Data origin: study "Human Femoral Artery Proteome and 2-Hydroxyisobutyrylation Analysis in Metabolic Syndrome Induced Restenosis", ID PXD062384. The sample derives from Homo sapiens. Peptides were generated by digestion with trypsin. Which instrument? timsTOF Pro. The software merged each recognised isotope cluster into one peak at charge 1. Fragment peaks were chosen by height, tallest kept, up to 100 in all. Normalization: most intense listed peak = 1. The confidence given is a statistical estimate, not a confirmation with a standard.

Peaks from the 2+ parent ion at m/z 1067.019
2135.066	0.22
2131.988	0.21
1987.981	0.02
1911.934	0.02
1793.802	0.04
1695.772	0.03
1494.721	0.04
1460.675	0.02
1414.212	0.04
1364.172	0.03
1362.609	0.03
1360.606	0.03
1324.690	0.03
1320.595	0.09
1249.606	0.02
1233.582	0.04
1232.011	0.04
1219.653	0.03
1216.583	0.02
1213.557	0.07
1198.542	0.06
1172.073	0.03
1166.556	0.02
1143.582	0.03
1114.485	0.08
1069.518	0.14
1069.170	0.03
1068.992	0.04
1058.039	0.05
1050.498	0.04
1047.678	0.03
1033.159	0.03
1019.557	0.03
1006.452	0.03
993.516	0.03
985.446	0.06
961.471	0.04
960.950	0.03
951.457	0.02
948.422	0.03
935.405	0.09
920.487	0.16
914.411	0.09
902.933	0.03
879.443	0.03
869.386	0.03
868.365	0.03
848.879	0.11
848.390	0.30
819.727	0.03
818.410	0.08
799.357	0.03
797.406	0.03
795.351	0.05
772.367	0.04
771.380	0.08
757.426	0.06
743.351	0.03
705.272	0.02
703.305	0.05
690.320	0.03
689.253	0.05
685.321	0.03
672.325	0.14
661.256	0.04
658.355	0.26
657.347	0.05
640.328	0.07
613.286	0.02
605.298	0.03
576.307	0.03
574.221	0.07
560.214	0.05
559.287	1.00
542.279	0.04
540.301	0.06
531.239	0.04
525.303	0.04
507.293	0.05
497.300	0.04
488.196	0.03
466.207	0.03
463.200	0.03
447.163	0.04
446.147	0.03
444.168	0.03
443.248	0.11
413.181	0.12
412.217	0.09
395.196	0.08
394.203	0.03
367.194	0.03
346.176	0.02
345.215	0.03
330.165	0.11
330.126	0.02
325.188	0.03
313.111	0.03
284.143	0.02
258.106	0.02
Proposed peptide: [Delta:H(2)C(2)]-LGQSLDC[Carbamidomethyl]NAEVYVVPWEK
Probability: 90%
Mods: an acetaldehyde adduct on the N-terminus and carbamidomethylation on C7 | Monoisotopic mass: 2132.0248 Da | Matched intensity: 37% | Bond coverage: 11 of 17 | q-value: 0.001 | Protein: Kininogen-1 (KNG1, P01042) | Protein positions: 345-362 | Taxon: Homo sapiens | Precursor neutral mass: 2132.023 Da
Fragment ions: b3 325.19, b4-H2O 394.20, b4-NH3 395.20, b4 412.22, internal-PWE 413.18, b5-H2O 507.29, b5 525.30, y4 559.29, b6 640.33, y5 658.36, y6 757.43, b8 914.41, y7 920.49, b9 985.45, y8 1019.56, b10 1114.49, b11 1213.56, y10 1219.65